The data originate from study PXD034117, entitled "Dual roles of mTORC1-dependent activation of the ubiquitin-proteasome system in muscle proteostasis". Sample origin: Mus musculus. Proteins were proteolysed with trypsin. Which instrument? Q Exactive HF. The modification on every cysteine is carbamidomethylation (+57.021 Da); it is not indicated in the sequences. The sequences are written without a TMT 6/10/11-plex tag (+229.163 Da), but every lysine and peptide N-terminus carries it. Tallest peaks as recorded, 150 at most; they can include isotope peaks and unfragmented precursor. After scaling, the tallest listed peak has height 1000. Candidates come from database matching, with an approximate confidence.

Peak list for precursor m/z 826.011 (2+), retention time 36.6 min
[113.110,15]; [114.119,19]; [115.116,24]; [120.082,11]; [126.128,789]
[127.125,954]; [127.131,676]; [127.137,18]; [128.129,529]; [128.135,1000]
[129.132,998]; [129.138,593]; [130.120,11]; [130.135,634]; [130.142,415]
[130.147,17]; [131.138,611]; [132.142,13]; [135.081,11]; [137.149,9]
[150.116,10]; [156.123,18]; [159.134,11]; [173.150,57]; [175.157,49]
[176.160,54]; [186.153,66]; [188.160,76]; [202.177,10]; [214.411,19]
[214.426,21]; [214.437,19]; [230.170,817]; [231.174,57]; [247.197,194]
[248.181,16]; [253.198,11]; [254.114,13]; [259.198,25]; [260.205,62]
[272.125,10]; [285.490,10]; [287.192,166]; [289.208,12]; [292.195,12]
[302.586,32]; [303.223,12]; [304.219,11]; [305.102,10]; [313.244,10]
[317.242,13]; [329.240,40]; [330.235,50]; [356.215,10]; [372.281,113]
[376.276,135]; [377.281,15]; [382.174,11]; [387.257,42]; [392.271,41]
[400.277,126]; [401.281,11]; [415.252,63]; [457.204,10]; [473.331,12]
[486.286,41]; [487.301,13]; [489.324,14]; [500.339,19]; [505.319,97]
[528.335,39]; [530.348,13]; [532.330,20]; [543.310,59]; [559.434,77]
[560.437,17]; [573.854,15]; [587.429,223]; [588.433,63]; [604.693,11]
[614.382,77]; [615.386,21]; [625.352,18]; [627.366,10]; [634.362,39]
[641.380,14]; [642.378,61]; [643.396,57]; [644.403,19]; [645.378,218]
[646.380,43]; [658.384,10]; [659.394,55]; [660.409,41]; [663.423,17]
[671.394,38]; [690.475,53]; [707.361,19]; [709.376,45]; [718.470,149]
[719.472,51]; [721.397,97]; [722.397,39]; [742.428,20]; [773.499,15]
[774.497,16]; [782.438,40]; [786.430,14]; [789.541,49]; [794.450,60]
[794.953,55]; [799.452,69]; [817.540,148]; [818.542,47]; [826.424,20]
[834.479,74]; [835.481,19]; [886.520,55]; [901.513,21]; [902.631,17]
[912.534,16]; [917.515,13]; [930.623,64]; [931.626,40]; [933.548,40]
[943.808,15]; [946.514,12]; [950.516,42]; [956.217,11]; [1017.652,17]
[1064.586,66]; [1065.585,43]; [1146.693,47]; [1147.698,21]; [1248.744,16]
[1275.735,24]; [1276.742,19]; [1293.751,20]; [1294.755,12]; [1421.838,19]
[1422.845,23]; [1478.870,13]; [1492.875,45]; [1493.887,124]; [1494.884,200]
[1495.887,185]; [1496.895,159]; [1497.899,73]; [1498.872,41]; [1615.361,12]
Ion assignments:
376.276 → y1 +K
505.319 → y2 +E
634.362 → y3 +E
721.397 → y4 +S
834.479 → y5 +I
933.548 → y6 +V
1064.586 → y7 +M
587.429 → b1 +K
718.470 → b2 +M
817.540 → b3 +V
930.623 → b4 +I
1017.652 → b5 +S
1146.693 → b6 +E
573.854 → b6++
1275.735 → b7 +E
559.434 → a1
690.475 → a2
789.541 → a3
902.631 → a4
230.170 → intact tag
126.128 → tag reporter
127.125 → tag reporter
127.131 → tag reporter
127.137 → tag reporter
128.129 → tag reporter
128.135 → tag reporter
129.132 → tag reporter
129.138 → tag reporter
130.135 → tag reporter
130.142 → tag reporter
130.147 → tag reporter
131.138 → tag reporter
132.142 → tag reporter M+1
231.174 → intact tag M+1
377.281 → y1 M+1
560.437 → a1 M+1
588.433 → b1 M+1
719.472 → b2 M+1
722.397 → y4 M+1
818.542 → b3 M+1
835.481 → y5 M+1
931.626 → b4 M+1
1065.585 → y7 M+1
1147.698 → b6 M+1
1276.742 → b7 M+1
Rank 1: KMVISEEK (99%)
PTMs: only the fixed ones
Elemental formula: C65[13C]12H134N13[15N]3O20S
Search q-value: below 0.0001
Observed mass: 1650.007 Da